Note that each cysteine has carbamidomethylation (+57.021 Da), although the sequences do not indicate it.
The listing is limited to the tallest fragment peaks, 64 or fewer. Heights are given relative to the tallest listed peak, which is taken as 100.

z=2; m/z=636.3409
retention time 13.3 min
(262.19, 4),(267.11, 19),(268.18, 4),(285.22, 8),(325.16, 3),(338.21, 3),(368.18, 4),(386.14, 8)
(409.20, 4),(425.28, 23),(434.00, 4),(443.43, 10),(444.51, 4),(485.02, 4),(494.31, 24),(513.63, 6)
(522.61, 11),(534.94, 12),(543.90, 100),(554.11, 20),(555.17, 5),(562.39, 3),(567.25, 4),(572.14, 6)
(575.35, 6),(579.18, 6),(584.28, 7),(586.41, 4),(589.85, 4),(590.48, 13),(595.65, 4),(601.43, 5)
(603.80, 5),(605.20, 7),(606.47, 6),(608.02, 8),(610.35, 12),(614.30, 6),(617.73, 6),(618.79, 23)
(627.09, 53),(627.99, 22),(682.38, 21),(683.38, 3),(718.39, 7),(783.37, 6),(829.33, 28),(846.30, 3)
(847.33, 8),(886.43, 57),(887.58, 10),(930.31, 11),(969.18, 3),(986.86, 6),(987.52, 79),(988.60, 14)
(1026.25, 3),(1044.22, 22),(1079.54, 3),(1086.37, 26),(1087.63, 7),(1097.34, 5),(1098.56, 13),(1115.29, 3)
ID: GKVTGFKEYSR (99%)
Mods: none
Formula: C57H90N16O17
Backbone bonds with an ion: 9 of 10
Species: Trichococcus patagoniensis
Assignments:
(262.19, 4) [y2],(267.11, 19) [b3-H2O],(268.18, 4) [?],(285.22, 8) [b3],(325.16, 3) [?],(338.21, 3) [?],(368.18, 4) [b4-H2O],(386.14, 8) [b4]
(409.20, 4) [?],(425.28, 23) [y3],(434.00, 4) [?],(443.43, 10) [b5],(444.51, 4) [b5 13C],(485.02, 4) [?],(494.31, 24) [y8(2+)],(513.63, 6) [?]
(522.61, 11) [?],(534.94, 12) [y9-H2O(2+)],(543.90, 100) [y9(2+)],(554.11, 20) [y4],(555.17, 5) [y4 13C],(562.39, 3) [a6],(567.25, 4) [?],(572.14, 6) [?]
(575.35, 6) [?],(579.18, 6) [?],(584.28, 7) [?],(586.41, 4) [?],(589.85, 4) [?],(590.48, 13) [b6],(595.65, 4) [?],(601.43, 5) [?]
(603.80, 5) [?],(605.20, 7) [?],(606.47, 6) [?],(608.02, 8) [y10(2+)],(610.35, 12) [?],(614.30, 6) [?],(617.73, 6) [?],(618.79, 23) [?]
(627.09, 53) [parent-H2O(2+)],(627.99, 22) [?],(682.38, 21) [y5],(683.38, 3) [y5 13C],(718.39, 7) [b7],(783.37, 6) [?],(829.33, 28) [y6],(846.30, 3) [?]
(847.33, 8) [?],(886.43, 57) [y7],(887.58, 10) [y7 13C],(930.31, 11) [?],(969.18, 3) [?],(986.86, 6) [?],(987.52, 79) [y8],(988.60, 14) [y8 13C]
(1026.25, 3) [?],(1044.22, 22) [?],(1079.54, 3) [b10-H2O],(1086.37, 26) [y9],(1087.63, 7) [?],(1097.34, 5) [?],(1098.56, 13) [?],(1115.29, 3) [?]

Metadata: Species of origin: Trichococcus patagoniensis. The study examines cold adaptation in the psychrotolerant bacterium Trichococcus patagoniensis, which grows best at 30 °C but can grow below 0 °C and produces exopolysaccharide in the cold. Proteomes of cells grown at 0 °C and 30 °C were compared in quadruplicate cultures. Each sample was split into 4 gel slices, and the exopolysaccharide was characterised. Sample conditions: strain: DSM 18806T; material: cells; treatment: growth at 30 °C; extract: French press lysate, in-gel tryptic digest; fraction: gel slice b. The enzyme used for digestion was trypsin. Precursors were fragmented using CID; instrument: LTQ Orbitrap. MS2 resolution: low (0.5 m/z tolerance).